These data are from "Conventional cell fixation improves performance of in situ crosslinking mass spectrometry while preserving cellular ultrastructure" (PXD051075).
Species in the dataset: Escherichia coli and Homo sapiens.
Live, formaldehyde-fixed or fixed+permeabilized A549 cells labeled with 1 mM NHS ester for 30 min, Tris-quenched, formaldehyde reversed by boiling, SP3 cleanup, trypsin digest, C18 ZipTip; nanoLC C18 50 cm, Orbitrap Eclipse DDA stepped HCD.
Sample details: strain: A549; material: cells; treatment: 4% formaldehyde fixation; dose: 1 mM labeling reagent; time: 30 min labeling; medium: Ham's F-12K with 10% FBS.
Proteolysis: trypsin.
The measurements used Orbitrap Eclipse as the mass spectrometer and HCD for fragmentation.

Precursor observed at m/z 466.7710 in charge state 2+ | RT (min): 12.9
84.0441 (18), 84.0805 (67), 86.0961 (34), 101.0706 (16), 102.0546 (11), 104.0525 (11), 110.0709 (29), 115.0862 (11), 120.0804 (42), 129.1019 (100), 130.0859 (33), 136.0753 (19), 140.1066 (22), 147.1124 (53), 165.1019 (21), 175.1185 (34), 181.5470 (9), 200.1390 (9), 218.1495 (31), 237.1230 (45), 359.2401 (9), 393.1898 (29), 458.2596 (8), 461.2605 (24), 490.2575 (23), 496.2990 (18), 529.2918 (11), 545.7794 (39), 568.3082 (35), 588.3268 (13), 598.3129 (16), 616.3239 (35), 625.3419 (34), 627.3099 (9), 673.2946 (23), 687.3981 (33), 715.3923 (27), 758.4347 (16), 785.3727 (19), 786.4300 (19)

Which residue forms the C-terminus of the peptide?
The residue is lysine (K).

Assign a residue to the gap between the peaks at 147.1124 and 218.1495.
Gap 71.0371: alanine (A), residue mass 71.0371.

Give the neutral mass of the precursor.
931.527 Da, calculated as (m/z − 1.00728) × 2.

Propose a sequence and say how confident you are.
RVAAMSVAK (very strong, 99%)

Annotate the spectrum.
y1-H2O (129.1019); immonium K-NH3 (84.0805); y1 (147.1124); b6 (616.3239); a7 (687.3981); y1-NH3 (130.0859); y2 (218.1495); b7 (715.3923); b8 (786.4300); a8 (758.4347); b6-H2O (598.3129); a6 (588.3268); immonium M (104.0525); b5 (529.2918); y2-H2O (200.1390); parent-NH3++ (458.2596)

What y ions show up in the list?
y1 and y2.

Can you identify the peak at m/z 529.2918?
The peak at m/z 529.2918 comes from b5, that is, the first 5 residues (RVAAM), charge 1+.